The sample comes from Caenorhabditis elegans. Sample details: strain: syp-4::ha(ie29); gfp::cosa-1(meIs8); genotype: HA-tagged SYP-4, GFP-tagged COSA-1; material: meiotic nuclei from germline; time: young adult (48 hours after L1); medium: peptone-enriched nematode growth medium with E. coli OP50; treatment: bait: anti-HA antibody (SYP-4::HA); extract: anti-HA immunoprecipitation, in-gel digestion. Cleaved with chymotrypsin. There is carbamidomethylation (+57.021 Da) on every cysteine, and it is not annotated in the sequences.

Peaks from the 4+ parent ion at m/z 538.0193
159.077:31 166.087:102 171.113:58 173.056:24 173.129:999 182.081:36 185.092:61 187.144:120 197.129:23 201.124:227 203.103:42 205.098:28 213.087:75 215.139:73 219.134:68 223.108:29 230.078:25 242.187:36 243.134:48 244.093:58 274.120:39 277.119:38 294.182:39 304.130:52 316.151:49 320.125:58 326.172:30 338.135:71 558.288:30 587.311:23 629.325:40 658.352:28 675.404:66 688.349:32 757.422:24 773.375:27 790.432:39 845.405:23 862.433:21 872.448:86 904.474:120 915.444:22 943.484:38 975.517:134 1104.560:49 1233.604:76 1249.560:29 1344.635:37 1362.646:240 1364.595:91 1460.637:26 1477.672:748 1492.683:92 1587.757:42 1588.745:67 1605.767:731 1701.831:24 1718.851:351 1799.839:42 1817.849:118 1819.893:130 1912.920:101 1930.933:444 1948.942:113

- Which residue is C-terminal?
  Leucine or isoleucine, symbol L/I.

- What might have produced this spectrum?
  SLETLKDEEENRRICGSL - 99%

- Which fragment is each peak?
  219.134 (y2), 975.517 (y8), 1104.560 (y9), 1233.604 (y10), 1362.646 (y11), 1477.672 (y12), 1605.767 (y13), 1718.851 (y14), 1819.893 (y15), 1948.942 (y16), 201.124 (b2), 1930.933 (b16), 688.349 (y6-NH3), 1344.635 (y11-H2O), 1460.637 (y12-NH3), 1587.757 (y13-H2O), 1588.745 (y13-NH3), 1701.831 (y14-NH3), 1912.920 (b16-H2O), 173.129 (a2), 187.144 (int TL-CO), 197.129 (int TL-H2O), 215.139 (int TL), 242.187 (int LK), 243.134 (int LE), 244.093 (int EN)

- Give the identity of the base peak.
  Peak m/z 173.129 -> a2: the first 2 residues (SL), charge 1+, minus CO.